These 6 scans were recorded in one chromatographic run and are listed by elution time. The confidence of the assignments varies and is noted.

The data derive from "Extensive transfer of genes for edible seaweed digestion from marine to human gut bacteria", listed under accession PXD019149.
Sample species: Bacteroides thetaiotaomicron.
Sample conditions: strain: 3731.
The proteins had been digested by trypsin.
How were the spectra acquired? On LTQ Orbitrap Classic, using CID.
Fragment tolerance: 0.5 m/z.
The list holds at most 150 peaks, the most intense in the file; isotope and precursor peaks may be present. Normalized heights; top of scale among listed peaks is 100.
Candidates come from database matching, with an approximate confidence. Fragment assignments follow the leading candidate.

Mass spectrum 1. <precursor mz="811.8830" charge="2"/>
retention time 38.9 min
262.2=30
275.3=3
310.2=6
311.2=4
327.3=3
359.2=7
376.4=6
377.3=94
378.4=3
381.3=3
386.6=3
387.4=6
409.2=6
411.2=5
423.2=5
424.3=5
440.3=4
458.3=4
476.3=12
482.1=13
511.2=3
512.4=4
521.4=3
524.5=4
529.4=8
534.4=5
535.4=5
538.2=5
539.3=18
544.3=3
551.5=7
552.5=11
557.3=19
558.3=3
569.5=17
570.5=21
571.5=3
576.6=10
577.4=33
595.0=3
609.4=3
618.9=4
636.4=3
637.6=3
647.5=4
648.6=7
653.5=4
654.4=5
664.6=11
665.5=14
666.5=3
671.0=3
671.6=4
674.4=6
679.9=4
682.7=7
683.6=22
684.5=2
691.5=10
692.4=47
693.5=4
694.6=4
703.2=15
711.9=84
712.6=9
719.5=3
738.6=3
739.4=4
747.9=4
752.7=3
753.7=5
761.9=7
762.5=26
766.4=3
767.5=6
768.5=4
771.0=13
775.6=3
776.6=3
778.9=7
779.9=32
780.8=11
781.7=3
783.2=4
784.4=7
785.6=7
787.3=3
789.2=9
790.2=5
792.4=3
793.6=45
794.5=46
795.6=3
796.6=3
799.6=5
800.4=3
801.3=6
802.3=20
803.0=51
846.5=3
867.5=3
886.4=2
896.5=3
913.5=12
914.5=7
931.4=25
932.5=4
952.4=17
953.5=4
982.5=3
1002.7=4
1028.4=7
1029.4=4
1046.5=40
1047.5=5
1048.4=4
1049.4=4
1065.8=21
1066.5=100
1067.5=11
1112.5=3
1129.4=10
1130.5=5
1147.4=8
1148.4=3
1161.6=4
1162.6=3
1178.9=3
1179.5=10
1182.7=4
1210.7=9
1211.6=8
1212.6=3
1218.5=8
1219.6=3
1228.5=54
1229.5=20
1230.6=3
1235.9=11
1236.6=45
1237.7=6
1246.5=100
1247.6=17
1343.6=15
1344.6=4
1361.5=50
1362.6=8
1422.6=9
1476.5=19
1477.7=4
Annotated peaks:
- 262.2: y2 +DK
- 377.3: y3 +N(deam)
- 476.3: y4 +V
- 577.4: y5 +T
- 692.4: y6 +D
- 952.4: y8 +M(ox)I
- 1066.5: y9 +N
- 1179.5: y10 +I
- 1236.6: y11 +G
- 683.6: y12²⁺ +E
- 1422.6: y13 +G
- 711.9: y13²⁺
- 762.5: y14²⁺ +T
- 557.3: b6
- 931.4: b9 +NM(ox)I
- 1046.5: b10 +D
- 1147.4: b11 +T
- 1246.5: b12 +V
- 1361.5: b13 +N(deam)
- 1476.5: b14 +D
- 1161.6: y10-H2O
- 539.3: b6-H2O
- 654.4: b7-NH3
- 800.4: b8-H2O
- 801.3: b8-NH3
- 913.5: b9-H2O
- 1028.4: b10-H2O
- 1129.4: b11-H2O
- 1343.6: b13-H2O
- 529.4: a6
- 803.0: prec-H2O²⁺
- 378.4: y3 M+1
- 558.3: b6 M+1
- 693.5: y6 M+1
- 932.5: b9 M+1
- 953.5: y8 M+1
- 1047.5: b10 M+1
- 1067.5: y9 M+1
- 1148.4: b11 M+1
- 1237.7: y11 M+1
- 1247.6: b12 M+1
- 1362.6: b13 M+1
- 1477.7: b14 M+1
Rank 1: VTGEGINM(ox)IDTVN(deam)DK - very high, 99%

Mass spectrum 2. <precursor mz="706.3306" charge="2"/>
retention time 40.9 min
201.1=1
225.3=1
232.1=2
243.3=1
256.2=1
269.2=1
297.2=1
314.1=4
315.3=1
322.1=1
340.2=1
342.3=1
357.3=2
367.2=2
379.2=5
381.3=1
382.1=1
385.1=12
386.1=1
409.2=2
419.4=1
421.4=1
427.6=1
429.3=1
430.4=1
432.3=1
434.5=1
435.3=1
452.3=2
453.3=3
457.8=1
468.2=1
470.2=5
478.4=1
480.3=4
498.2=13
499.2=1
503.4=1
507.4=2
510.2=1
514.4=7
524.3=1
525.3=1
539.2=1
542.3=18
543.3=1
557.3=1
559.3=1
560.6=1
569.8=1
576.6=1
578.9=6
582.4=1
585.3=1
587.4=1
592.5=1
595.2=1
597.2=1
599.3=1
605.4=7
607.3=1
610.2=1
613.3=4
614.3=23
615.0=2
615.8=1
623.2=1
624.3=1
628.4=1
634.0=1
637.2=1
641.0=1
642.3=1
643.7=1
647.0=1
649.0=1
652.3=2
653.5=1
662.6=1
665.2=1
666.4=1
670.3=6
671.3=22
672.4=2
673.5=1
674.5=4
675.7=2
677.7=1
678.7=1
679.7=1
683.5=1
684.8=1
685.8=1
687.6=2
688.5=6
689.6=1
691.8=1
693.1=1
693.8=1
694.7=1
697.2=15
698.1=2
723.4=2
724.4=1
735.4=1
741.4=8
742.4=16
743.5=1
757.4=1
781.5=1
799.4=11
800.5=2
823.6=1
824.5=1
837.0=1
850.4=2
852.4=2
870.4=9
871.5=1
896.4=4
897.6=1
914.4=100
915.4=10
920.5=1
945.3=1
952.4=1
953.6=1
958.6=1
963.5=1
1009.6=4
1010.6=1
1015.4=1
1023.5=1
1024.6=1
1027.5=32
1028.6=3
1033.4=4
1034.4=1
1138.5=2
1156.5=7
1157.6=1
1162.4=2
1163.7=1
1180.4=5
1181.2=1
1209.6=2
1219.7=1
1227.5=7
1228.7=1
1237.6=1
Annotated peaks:
- 379.2: y3 +M(ox)GR
- 542.3: y4 +Y
- 671.3: y5 +E
- 742.4: y6 +A
- 799.4: y7 +G
- 914.4: y8 +N(deam)
- 1027.5: y9 +L
- 514.4: y9²⁺
- 1156.5: y10 +E
- 578.9: y10²⁺
- 1227.5: y11 +A
- 614.3: y11²⁺
- 385.1: b4
- 498.2: b5 +L
- 613.3: b6 +N(deam)
- 670.3: b7 +G
- 741.4: b8 +A
- 870.4: b9 +E
- 1033.4: b10 +Y
- 1180.4: b11 +M(ox)
- 896.4: y8-H2O
- 1009.6: y9-H2O
- 605.4: y11-H2O²⁺
- 480.3: b5-H2O
- 723.4: b8-H2O
- 1162.4: b11-H2O
- 357.3: a4
- 470.2: a5
- 697.2: prec-H2O²⁺
- 386.1: b4 M+1
- 499.2: b5 M+1
- 543.3: y4 M+1
- 672.4: y5 M+1
- 743.5: y6 M+1
- 800.5: y7 M+1
- 871.5: b9 M+1
- 897.6: y8-H2O M+1
- 915.4: y8 M+1
- 1010.6: y9-H2O M+1
- 1028.6: y9 M+1
- 1034.4: b10 M+1
- 1157.6: y10 M+1
- 1228.7: y11 M+1
Rank 1: AIAELN(deam)GAEYM(ox)GR - very high, 99%

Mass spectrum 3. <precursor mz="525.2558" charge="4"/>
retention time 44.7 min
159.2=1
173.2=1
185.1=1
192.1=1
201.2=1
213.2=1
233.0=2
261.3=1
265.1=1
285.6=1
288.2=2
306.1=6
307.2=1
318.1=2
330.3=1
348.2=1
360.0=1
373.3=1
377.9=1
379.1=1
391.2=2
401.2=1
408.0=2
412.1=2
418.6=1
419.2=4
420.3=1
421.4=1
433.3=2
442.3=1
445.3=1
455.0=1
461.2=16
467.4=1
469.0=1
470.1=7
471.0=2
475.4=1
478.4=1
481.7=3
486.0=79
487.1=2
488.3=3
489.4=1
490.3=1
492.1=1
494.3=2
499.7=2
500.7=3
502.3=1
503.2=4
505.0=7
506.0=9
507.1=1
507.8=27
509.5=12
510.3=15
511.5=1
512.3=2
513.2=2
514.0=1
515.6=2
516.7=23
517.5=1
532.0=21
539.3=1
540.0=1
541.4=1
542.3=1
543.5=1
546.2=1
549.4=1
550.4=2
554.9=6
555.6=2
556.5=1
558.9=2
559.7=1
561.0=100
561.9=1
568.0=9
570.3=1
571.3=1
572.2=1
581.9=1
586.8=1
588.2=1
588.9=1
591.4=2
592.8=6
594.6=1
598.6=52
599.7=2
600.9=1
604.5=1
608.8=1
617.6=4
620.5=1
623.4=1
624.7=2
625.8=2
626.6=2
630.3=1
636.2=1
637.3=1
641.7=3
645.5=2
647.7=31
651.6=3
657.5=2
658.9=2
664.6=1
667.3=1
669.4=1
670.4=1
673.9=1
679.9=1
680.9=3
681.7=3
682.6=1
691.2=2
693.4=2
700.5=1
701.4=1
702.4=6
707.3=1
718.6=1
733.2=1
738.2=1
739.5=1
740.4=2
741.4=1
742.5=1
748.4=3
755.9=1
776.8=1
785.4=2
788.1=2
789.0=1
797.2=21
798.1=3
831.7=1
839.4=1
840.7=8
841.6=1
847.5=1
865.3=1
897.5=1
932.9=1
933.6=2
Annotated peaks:
- 318.1: y3 +GNK
- 568.0: y11²⁺
- 617.6: y12²⁺ +V
- 461.2: y13³⁺ +F
- 748.4: y14²⁺ +D
- 797.2: y15²⁺ +P
- 532.0: y15³⁺
- 840.7: y16²⁺ +S
- 561.0: y16³⁺
- 598.6: y17³⁺ +I
- 647.7: y18³⁺ +M(ox)
- 306.1: b3 +ASM(ox)
- 419.2: b4 +I
- 506.0: b5 +S
- 488.3: b5-H2O
- 420.3: b4 M+1
- 489.4: b5-H2O M+1
- 507.1: b5 M+1
Rank 1: ASM(ox)ISPDFVGHTVAVHN(deam)GNK - high, 95%
Organism: Bacteroides thetaiotaomicron

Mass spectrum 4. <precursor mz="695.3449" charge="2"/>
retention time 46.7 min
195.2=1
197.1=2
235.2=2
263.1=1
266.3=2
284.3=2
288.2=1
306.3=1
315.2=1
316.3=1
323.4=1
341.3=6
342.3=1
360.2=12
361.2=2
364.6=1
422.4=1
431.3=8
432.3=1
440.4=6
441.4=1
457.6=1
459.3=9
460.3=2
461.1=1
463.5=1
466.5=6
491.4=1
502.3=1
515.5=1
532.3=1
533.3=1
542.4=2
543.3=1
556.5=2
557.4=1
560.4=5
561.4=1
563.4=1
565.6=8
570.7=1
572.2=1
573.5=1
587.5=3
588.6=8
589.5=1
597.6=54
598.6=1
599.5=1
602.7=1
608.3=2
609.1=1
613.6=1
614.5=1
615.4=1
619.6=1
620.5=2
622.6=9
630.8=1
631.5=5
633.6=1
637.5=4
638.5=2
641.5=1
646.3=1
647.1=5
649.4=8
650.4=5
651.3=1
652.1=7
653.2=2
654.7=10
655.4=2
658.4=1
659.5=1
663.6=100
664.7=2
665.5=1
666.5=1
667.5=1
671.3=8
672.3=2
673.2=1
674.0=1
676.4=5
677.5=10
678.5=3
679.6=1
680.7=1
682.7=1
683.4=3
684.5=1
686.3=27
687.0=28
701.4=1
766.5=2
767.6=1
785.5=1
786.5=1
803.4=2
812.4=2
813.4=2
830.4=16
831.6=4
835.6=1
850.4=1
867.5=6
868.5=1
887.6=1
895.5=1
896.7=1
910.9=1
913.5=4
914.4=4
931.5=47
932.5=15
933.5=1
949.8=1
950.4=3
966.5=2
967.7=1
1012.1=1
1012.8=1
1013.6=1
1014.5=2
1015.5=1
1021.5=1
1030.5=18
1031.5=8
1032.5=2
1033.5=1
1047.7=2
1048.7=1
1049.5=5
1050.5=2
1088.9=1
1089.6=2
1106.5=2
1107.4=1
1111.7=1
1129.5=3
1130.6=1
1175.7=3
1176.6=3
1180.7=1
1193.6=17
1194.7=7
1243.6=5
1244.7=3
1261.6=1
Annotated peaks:
- 341.3: y3 +GHK
- 440.4: y4 +V
- 587.5: y5 +M(ox)
- 830.4: y7 +EN
- 931.5: y8 +T
- 1030.5: y9 +V
- 1193.6: y10 +Y
- 597.6: y10²⁺
- 360.2: b3 +PVY
- 459.3: b4 +V
- 560.4: b5 +T
- 950.4: b8 +ENM(ox)
- 1049.5: b9 +V
- 1106.5: b10 +G
- 1243.6: b11 +H
- 622.6: b11²⁺
- 683.4: y6-H2O
- 812.4: y7-H2O
- 913.5: y8-H2O
- 1175.7: y10-H2O
- 542.4: b5-H2O
- 671.3: b6-H2O
- 1089.6: b10-NH3
- 431.3: a4
- 686.3: prec-H2O²⁺
- 361.2: b3 M+1
- 441.4: y4 M+1
- 460.3: b4 M+1
- 543.3: b5-H2O M+1
- 561.4: b5 M+1
- 672.3: b6-H2O M+1
- 684.5: y6-H2O M+1
- 831.6: y7 M+1
- 932.5: y8 M+1
- 1050.5: b9 M+1
- 1107.4: b10 M+1
- 1194.7: y10 M+1
- 1244.7: b11 M+1
Rank 1: PVYVTENM(ox)VGHK - very high, 99%
Organism: Bacteroides thetaiotaomicron

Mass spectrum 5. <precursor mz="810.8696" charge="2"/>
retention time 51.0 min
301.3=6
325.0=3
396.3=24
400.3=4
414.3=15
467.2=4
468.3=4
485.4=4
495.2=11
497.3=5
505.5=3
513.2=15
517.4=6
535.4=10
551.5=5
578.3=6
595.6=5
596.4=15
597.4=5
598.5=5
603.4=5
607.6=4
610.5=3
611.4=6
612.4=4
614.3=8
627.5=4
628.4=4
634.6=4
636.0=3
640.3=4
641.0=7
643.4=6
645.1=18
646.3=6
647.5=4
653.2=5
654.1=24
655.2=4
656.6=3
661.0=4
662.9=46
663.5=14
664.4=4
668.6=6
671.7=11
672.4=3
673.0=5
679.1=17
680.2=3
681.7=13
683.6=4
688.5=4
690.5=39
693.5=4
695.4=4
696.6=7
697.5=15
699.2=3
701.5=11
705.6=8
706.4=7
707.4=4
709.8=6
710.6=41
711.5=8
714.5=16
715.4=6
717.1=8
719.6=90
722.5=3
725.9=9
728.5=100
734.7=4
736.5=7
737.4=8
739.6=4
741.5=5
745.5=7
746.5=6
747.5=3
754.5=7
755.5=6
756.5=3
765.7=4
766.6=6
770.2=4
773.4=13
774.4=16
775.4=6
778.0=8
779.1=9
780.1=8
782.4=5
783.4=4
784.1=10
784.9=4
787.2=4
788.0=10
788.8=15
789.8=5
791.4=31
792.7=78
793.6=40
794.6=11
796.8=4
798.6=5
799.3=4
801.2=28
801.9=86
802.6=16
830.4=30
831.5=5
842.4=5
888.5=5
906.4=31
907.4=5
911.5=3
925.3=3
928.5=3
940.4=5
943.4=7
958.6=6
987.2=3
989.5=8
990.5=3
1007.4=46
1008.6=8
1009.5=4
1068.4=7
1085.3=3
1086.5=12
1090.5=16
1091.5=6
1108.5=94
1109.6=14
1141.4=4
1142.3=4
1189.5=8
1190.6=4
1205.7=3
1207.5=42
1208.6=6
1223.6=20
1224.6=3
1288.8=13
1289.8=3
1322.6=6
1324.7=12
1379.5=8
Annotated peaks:
- 535.4: y4
- 791.4: y6 +QQ
- 906.4: y7 +D
- 1007.4: y8 +T
- 1108.5: y9 +T
- 1207.5: y10 +V
- 1322.6: y11 +D
- 1379.5: y12 +G
- 690.5: y12²⁺
- 725.9: y13²⁺ +A
- 414.3: b5
- 513.2: b6 +V
- 614.3: b7 +T
- 830.4: b9 +TD
- 1086.5: b11 +QQ
- 1223.6: b12 +H
- 1324.7: b13 +T
- 662.9: b13²⁺
- 728.5: b14²⁺ +M
- 773.4: y6-H2O
- 774.4: y6-NH3
- 1090.5: y9-H2O
- 1189.5: y10-H2O
- 396.3: b5-H2O
- 495.2: b6-H2O
- 596.4: b7-H2O
- 940.4: b10-H2O
- 801.9: prec-H2O²⁺
- 597.4: b7-H2O M+1
- 775.4: y6-NH3 M+1
- 831.5: b9 M+1
- 907.4: y7 M+1
- 1008.6: y8 M+1
- 1091.5: y9-H2O M+1
- 1109.6: y9 M+1
- 1208.6: y10 M+1
- 1224.6: b12 M+1
Rank 1: IGAGDVTTDQQHTMF - very high, 99%
Organism: Bacteroides thetaiotaomicron

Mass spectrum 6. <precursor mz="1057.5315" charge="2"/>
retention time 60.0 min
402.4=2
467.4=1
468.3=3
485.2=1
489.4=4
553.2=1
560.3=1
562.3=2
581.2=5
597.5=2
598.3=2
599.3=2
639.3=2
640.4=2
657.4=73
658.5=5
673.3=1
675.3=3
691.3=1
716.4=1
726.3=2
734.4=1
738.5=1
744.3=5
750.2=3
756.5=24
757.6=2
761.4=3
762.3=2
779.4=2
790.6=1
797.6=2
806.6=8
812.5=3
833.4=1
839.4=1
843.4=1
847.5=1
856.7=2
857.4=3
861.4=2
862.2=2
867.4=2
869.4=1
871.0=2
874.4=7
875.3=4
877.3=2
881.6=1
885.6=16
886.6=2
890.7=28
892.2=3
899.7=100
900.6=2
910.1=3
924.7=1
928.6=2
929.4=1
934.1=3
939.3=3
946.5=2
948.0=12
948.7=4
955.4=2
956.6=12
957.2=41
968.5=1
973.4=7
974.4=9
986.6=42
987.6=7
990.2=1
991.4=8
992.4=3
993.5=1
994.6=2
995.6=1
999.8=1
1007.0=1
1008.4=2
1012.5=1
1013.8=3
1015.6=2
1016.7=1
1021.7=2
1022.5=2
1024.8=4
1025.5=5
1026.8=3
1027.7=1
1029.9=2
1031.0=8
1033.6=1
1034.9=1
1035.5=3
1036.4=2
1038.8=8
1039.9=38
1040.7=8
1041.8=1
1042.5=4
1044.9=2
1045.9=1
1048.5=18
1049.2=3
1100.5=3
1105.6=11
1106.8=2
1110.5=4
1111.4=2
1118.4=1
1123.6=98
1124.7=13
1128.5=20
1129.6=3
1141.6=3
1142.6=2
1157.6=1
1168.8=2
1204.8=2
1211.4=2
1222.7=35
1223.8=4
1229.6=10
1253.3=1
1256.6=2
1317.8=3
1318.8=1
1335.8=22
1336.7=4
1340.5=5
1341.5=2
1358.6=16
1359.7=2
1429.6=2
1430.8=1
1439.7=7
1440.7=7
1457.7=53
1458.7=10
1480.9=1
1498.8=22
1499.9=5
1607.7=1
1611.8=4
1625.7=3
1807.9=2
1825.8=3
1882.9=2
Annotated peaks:
- 489.4: y5
- 657.4: y7 +PA
- 756.5: y8 +V
- 885.6: y9 +E
- 986.6: y10 +T
- 1123.6: y11 +H
- 562.3: y11²⁺
- 1222.7: y12 +V
- 1335.8: y13 +L
- 1498.8: y14 +Y
- 1611.8: y15 +I
- 806.6: y15²⁺
- 871.0: y16²⁺ +E
- 899.7: y17²⁺ +G
- 957.2: y18²⁺ +N(deam)
- 991.4: b9
- 1128.5: b10 +H
- 1229.6: b11 +T
- 1358.6: b12 +E
- 1457.7: b13 +V
- 1625.7: b15 +PA
- 1825.8: b17 +SL
- 640.4: y7-NH3
- 1105.6: y11-H2O
- 1317.8: y13-H2O
- 890.7: y17-H2O²⁺
- 948.0: y18-H2O²⁺
- 598.3: b6-H2O
- 599.3: b6-NH3
- 761.4: b7-H2O
- 874.4: b8-H2O
- 973.4: b9-H2O
- 974.4: b9-NH3
- 1110.5: b10-H2O
- 1340.5: b12-H2O
- 1439.7: b13-H2O
- 1440.7: b13-NH3
- 1100.5: a10
- 1048.5: prec-H2O²⁺
- 658.5: y7 M+1
- 757.6: y8 M+1
- 886.6: y9 M+1
- 987.6: y10 M+1
- 992.4: b9 M+1
- 1111.4: b10-H2O M+1
- 1124.7: y11 M+1
- 1129.6: b10 M+1
- 1223.8: y12 M+1
- 1318.8: y13-H2O M+1
- 1336.7: y13 M+1
- 1359.7: b12 M+1
- 1458.7: b13 M+1
- 1499.9: y14 M+1
Rank 1: SNN(deam)GEIYLVHTEVPASLGGR - moderate, 80% or SN(deam)NGEIYLVHTEVPASLGGR - very low, 15%